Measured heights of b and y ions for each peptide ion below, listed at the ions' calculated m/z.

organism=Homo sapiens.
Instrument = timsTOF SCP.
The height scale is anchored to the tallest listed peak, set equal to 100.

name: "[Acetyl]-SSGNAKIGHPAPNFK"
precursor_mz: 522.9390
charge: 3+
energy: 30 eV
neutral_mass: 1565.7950
mzs: [294.181, 337.187, 388.146, 405.716, 408.224, 434.227, 447.725, 459.183, 490.769, 505.277, 531.770, 554.817, 576.314, 580.296, 590.335, 637.318, 647.357, 673.367, 675.867, 700.362, 719.383, 757.384, 810.426, 867.447, 894.443, 980.531, 1062.533, 1108.626]
intensities: [31, 47, 41, 23, 35, 53, 23, 28, 54, 100, 35, 32, 50, 38, 35, 16, 26, 51, 15, 14, 46, 35, 25, 15, 8, 12, 23, 25]
ion: ["y2", "y6^2", "b4", "y7^2", "y3", "y8^2", "b9^2", "b5", "y9^2", "y4", "b11^2", "y10^2", "y5", "b12^2", "y11^2", "b13^2", "y12^2", "y6", "y13^2", "b7", "y14^2", "b8", "y7", "y8", "b9", "y9", "b11", "y10"]

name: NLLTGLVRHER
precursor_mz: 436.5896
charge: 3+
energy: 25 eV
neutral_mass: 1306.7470
mzs: [304.162, 341.218, 405.241, 433.751, 441.220, 484.275, 540.817, 597.359]
intensities: [38, 15, 31, 22, 29, 48, 100, 33]
ion: ["y2", "b3", "y6^2", "y7^2", "y3", "y8^2", "y9^2", "y10^2"]

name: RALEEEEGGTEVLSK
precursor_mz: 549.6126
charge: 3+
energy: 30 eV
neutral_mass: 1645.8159
mzs: [234.145, 341.230, 347.229, 446.297, 470.272, 575.340, 599.315, 676.388, 728.357, 733.409, 790.430, 857.400, 914.421, 919.473]
intensities: [24, 66, 35, 64, 69, 24, 53, 45, 100, 71, 49, 64, 13, 36]
ion: ["y2", "b3", "y3", "y4", "b4", "y5", "b5", "y6", "b6", "y7", "y8", "b7", "b8", "y9"]

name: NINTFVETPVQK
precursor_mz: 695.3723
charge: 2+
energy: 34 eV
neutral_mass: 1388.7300
mzs: [228.134, 275.171, 342.177, 374.240, 443.225, 471.293, 572.340, 590.293, 689.362, 701.383, 800.451, 818.404, 947.520, 1048.567, 1162.610]
intensities: [37, 39, 27, 47, 63, 100, 51, 26, 21, 88, 66, 27, 14, 22, 40]
ion: ["b2", "y2", "b3", "y3", "b4", "y4", "y5", "b5", "b6", "y6", "y7", "b7", "y8", "y9", "y10"]